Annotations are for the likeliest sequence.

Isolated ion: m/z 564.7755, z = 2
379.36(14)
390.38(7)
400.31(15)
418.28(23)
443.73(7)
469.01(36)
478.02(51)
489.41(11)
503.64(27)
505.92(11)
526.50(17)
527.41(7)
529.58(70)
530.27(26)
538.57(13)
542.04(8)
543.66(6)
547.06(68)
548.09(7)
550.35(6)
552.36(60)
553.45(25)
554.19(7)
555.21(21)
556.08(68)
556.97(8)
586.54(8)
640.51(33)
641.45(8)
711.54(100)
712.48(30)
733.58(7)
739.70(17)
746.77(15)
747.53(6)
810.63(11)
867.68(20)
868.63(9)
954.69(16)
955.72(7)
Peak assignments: y6 = 711.54, prec-H2O++ = 556.08, y9++ = 478.02, y5 = 640.51, y6 isotope = 712.48, b5 = 418.28, y8 = 867.68, y4 = 526.50, y9 = 954.69, b5-H2O = 400.31, y3 = 379.36, y7 = 810.63, b6 = 489.41, y8 isotope = 868.63, y5 isotope = 641.45, b8-NH3 = 733.58, y9 isotope = 955.72, a5 = 390.38, y4 isotope = 527.41
Candidate: SSSGVANFGFR 99%
Mods: none; Elemental formula: C49H73N15O16; Calculated mass: 1127.5360 Da; Matched intensity: 50%; Bond coverage: 7 of 10; Organism: Selaginella moellendorffii; Observed mass: 1127.536 Da; Residues the ladder does not order: G9-R11

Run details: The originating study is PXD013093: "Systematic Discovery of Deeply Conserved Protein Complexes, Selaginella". Sample: Selaginella moellendorffii. The sample: run type: fraction series; material: green tissue; extract: native protein extract, size exclusion chromatography; fraction: SEC fraction 23. Peptides were produced with trypsin as the protease. The mass spectrometer used for acquisition was Orbitrap Fusion Lumos. The fragment scans are low resolution (about ±0.5 m/z).